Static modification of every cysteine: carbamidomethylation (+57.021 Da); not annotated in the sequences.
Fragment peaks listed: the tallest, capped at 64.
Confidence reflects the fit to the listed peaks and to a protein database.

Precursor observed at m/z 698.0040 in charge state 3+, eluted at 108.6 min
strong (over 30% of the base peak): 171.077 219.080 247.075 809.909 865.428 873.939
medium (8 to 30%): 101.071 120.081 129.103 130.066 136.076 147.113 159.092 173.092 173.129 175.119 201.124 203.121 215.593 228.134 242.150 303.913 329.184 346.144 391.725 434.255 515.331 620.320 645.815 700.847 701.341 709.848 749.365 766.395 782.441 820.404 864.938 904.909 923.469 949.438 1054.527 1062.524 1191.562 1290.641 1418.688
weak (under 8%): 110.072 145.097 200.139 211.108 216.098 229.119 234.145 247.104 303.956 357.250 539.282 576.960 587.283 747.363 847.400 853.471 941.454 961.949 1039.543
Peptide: DMVQSIQVELEAEADKMR
ID confidence: very high, 99%
Molecular formula: C86H146N24O32S2
Monoisotopic mass: 2090.9976 Da
Error: -3.6 ppm
Matched intensity: 66%
Bonds covered: 14 of 17
From protein: DCC-interacting protein 13-beta (Appl2, Q8K3G9)
Location: 231-248
Taxon: Mus musculus
Observed mass: 2090.990 Da
Fragment matches: 101.071 -> immonium Q | 173.129 -> int SI-CO | 175.119 -> y1+ | 200.139 -> int VQ-CO | 201.124 -> int SI | 211.108 -> int VE-H2O | 216.098 -> int QS | 219.080 -> a2+ | 228.134 -> int VQ | 229.119 -> int VE | 242.150 -> int IQ | 247.075 -> b2+ | 329.184 -> int QSI | 346.144 -> b3+ | 434.255 -> y3+ | 587.283 -> y10-H2O++ | 620.320 -> y5+ | 645.815 -> y11++ | 700.847 -> y12-H2O++ | 701.341 -> y12-NH3++ | 709.848 -> y12++ | 749.365 -> y6+ | 766.395 -> y13++ | 809.909 -> y14++ | 820.404 -> y7+ | 864.938 -> y15-H2O++ | 865.428 -> y15-NH3++ | 873.939 -> y15++ | 923.469 -> y16++ | 949.438 -> y8+ | 1062.524 -> y9+ | 1191.562 -> y10+ | 1290.641 -> y11+ | 1418.688 -> y12+

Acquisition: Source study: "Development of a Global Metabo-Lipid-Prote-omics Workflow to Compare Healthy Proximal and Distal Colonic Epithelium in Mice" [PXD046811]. Sample organism: Mus musculus. The sample: genotype: wild type; health: healthy. The digest was prepared with trypsin. Data were collected with HCD fragmentation on Q Exactive HF-X.